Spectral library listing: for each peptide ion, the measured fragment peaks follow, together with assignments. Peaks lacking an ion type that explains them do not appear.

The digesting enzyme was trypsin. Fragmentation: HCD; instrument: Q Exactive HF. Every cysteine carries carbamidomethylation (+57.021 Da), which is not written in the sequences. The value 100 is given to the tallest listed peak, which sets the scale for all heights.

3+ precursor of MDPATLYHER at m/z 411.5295
86.097 91 imm(L/I)
88.040 13 imm(D)
104.053 100 imm(M)
110.071 31 imm(H)
136.075 66 imm(Y)
141.102 58 internal-PA-CO
169.097 42 internal-PA
175.119 44 y1+
219.079 35 a2+
247.074 36 b2+
270.144 18 internal-PAT
304.160 18 y2+
329.505 79 y8+++
359.184 13 y5++
400.701 13 y6-H2O++
409.709 21 y6++
436.224 15 y7-H2O++
441.218 43 y3+
445.227 29 y7++
484.751 20 y8-H2O++
493.754 48 y8++
604.281 70 y4+
717.365 42 y5+
818.412 87 y6+
889.453 43 y7+
Certainty: 99%